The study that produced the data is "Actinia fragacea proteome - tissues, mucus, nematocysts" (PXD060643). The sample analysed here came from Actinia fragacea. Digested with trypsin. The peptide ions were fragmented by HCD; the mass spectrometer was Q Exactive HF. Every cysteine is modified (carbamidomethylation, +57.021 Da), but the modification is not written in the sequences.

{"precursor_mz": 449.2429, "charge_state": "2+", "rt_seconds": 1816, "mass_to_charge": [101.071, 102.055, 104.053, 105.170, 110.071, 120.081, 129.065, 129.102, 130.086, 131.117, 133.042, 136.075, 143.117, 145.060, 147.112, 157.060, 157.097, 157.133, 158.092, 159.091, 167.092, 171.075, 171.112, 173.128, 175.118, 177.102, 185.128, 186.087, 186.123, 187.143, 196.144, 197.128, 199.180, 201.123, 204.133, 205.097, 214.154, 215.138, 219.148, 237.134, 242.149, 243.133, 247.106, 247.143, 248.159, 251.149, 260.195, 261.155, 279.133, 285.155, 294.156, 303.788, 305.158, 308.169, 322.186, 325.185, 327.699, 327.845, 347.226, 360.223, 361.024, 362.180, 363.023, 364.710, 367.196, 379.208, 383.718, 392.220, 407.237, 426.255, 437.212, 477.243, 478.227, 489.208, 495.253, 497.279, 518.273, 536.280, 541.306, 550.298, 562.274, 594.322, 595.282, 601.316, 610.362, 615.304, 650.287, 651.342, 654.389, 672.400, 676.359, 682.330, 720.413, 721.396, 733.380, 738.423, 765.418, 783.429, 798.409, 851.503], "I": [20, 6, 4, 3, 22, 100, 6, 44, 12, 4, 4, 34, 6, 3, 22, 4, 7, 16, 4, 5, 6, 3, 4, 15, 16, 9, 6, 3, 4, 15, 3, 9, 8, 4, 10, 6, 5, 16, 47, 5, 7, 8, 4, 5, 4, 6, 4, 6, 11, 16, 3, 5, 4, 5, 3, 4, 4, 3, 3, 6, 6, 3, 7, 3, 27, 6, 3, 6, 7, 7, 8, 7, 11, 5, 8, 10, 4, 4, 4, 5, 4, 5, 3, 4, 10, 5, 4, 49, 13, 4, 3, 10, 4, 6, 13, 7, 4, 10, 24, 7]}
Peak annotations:
101.071 immonium Q
120.081 immonium F
129.102 y1-H2O
130.086 y1-NH3
136.075 immonium Y
147.112 y1
186.123 y2-H2O
204.133 y2
219.148 a2
247.143 b2
285.155 internal GVQ
367.196 y3
477.243 y4-H2O
478.227 y4-NH3
495.253 y4
594.322 y5
651.342 y6
798.409 y7
Peptide candidates:
  VFGVQYGK (0.99)
Molecular formula: C43H64N10O11
Share of listed intensity explained: 46%
Backbone bonds with an ion: 7 of 7
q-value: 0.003
Protein match: Uncharacterized protein LOC116308716 (LOC116308716, A0A6P8JFB5)
Residues: 74-81
Precursor neutral mass: 896.471 Da